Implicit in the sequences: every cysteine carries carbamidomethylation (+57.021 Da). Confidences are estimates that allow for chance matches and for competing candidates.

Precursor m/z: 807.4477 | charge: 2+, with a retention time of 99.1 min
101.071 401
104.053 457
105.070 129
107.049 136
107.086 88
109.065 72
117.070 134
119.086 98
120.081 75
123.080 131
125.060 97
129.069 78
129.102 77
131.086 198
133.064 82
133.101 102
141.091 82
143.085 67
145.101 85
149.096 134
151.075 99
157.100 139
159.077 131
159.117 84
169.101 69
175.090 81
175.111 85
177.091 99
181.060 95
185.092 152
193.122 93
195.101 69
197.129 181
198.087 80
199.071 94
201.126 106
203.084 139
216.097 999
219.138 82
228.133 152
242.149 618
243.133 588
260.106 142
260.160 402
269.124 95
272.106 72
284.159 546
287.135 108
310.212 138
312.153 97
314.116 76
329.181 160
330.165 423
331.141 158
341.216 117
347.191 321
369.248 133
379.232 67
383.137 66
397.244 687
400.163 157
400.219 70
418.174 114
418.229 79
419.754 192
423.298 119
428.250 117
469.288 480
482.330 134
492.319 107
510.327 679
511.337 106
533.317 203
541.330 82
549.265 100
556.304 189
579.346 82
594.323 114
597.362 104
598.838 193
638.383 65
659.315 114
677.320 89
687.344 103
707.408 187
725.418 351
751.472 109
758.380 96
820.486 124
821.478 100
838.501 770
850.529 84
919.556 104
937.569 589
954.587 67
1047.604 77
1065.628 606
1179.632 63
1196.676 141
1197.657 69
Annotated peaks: y2 = 260.160; y3 = 347.191; y4 = 418.229; y5 = 549.265; b2 = 185.092; b3 = 284.159; b4 = 397.244; b5 = 510.327; b6 = 597.362; b7 = 725.418; b8 = 838.501; b9 = 937.569; b10 = 1065.628; b11 = 1196.676; y2-18 = 242.149; y2-17 = 243.133; y3-18 = 329.181; y3-17 = 330.165; y4-18 = 400.219; y6-18 = 659.315; y7-18 = 758.380; b4-18 = 379.232; b5-18 = 492.319; b6-18 = 579.346; b7-18 = 707.408; b8-18 = 820.486; b8-17 = 821.478; b9-18 = 919.556; b11-17 = 1179.632; a4 = 369.248; a5 = 482.330; int(AS) = 159.077; int(MA-28) = 175.090; int(PV) = 197.129; int(SQ-18) = 198.087; int(MA) = 203.084; int(SQ) = 216.097; int(VQ) = 228.133; int(QM) = 260.106; int(ASQ-18) = 269.124; int(ASQ) = 287.135; int(PVL) = 310.212; int(QMA) = 331.141; int(QLV) = 341.216; int(QMAS) = 418.174; int(PVLI) = 423.298; int(SQLV) = 428.250; int(PVLISQ) = 638.383; Q immonium = 101.071; M immonium = 104.053
Top hit: SPVLISQLVQMASQL [99%]
Elemental formula: C71H124N18O22S; Calculated monoisotopic mass: 1612.8858 Da; Error: -3.1 ppm; Intensity explained: 69%; Bond coverage: 12 of 14; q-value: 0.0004; Source protein: Protein transport protein Sec16A (SEC16A, O15027); Protein positions: 1841-1855; Taxon: Homo sapiens; Observed mass: 1612.881 Da

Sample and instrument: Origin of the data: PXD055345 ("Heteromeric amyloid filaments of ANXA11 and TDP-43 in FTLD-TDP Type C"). Origin (species): Homo sapiens. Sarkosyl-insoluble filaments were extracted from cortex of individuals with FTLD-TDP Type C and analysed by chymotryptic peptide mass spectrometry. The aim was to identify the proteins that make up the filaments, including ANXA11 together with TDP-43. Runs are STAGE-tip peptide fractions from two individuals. Sample details: material: prefrontal cortex, sarkosyl-insoluble filament extract; clinical group: FTLD-TDP type C; extract: sarkosyl-insoluble, chymotrypsin digest; fraction: 5. Peptides were produced with chymotrypsin as the protease. Instrument and fragmentation method: Q Exactive Plus, HCD.